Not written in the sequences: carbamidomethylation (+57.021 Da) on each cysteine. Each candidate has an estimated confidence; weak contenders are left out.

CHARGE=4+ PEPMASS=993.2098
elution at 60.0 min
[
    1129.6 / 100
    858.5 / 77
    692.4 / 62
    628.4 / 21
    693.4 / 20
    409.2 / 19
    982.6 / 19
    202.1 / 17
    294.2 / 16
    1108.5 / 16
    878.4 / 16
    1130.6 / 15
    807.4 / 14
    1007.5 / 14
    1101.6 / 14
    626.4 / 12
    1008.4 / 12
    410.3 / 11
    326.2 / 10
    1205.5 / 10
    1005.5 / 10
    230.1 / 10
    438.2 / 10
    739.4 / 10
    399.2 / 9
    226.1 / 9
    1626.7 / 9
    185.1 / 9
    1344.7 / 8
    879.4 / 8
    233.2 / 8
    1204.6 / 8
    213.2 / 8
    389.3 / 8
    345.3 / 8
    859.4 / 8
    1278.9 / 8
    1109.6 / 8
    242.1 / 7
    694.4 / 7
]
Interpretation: NSGPVSEVNTGFSPEVKEELN(deam)GSFLNQTEADPSVDM(ox)K (weak); NSGPVSEVN(deam)TGFSPEVKEELNGSFLNQTEADPSVDM(ox)K (very weak); NSGPVSEVNTGFSPEVKEELNGSFLN(deam)QTEADPSVDM(ox)K (very weak)
Peak annotations for the leading candidate:
[
    1129.6 / 100 "?"
    858.5 / 77 "?"
    692.4 / 62 "y6"
    628.4 / 21 "?"
    693.4 / 20 "y6 13C"
    409.2 / 19 "y3"
    982.6 / 19 "?"
    202.1 / 17 "b2"
    294.2 / 16 "y2"
    1108.5 / 16 "y10"
    878.4 / 16 "y8"
    1130.6 / 15 "?"
    807.4 / 14 "y7"
    1007.5 / 14 "y9"
    1101.6 / 14 "?"
    626.4 / 12 "?"
    1008.4 / 12 "?"
    410.3 / 11 "?"
    326.2 / 10 "?"
    1205.5 / 10 "y33+++"
    1005.5 / 10 "?"
    230.1 / 10 "?"
    438.2 / 10 "b5-NH3"
    739.4 / 10 "?"
    399.2 / 9 "?"
    226.1 / 9 "?"
    1626.7 / 9 "?"
    185.1 / 9 "b2-NH3"
    1344.7 / 8 "?"
    879.4 / 8 "y8 13C"
    233.2 / 8 "?"
    1204.6 / 8 "?"
    213.2 / 8 "?"
    389.3 / 8 "?"
    345.3 / 8 "?"
    859.4 / 8 "?"
    1278.9 / 8 "?"
    1109.6 / 8 "y10 13C"
    242.1 / 7 "b3-NH3"
    694.4 / 7 "?"
]

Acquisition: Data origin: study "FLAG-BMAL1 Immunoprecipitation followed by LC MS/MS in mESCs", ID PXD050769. Source species: Mus musculus. Experimental condition: strain: embryonic stem cells; material: nuclear extract; genotype: FLAG-BMAL1 expressing; treatment: anti-FLAG immunoprecipitation; extract: anti-FLAG pull-down, on-bead tryptic digest. Proteolysis was carried out with trypsin. Instrument: LTQ Orbitrap; fragmentation: HCD. Fragment tolerance: 0.5 m/z.